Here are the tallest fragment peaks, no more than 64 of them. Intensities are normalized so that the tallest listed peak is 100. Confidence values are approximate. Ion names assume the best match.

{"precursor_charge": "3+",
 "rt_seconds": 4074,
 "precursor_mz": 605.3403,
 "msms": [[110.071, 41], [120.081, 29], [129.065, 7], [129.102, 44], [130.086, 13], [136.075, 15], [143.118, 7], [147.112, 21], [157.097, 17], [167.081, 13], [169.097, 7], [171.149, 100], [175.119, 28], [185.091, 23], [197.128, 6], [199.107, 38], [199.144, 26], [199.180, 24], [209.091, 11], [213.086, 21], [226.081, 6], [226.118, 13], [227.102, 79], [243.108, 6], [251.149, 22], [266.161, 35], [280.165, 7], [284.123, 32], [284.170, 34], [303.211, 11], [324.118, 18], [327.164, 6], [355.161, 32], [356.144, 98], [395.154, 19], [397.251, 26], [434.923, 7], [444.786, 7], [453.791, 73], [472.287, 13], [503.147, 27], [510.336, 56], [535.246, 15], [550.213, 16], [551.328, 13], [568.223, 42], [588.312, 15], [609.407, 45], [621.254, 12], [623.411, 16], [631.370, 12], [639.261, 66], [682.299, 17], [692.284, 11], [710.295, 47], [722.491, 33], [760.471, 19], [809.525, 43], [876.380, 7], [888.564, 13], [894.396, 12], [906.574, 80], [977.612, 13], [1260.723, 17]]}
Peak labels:
imm. H: 110.07
y_1-H2O: 129.10
y_1-NH3: 130.09
y_1: 147.11
a_2: 171.15
b_2: 199.14
y_2-H2O: 266.16
internal PDA: 284.12
y_2: 284.17
internal AAPS: 327.16
internal PDAA: 355.16
internal PEE: 356.14
y_3: 397.25
y_8-H2O 2+: 444.79
y_8 2+: 453.79
y_4: 510.34
internal PEEPD: 568.22
y_5: 609.41
internal PSLVLI: 623.41
internal PEEPDA: 639.26
y_6: 722.49
y_7: 809.53
y_8-H2O: 888.56
y_8: 906.57
y_9: 977.61
y_12: 1260.72
Proposed peptides:
- VVPEEPDAAPSLVLIHK (very high)
Modifications: none | Molecular formula: C83H136N20O25 | Calculated monoisotopic mass: 1812.9985 Da | Precursor error: +0.3 ppm | Backbone bonds with an ion: 11 of 16 | Protein's organism: Homo sapiens | Precursor neutral mass: 1812.999 Da | Residues whose order the peaks leave open: P3-E5, P6-A8

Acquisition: In terms of species, the sample is from Homo sapiens. These are HCD spectra.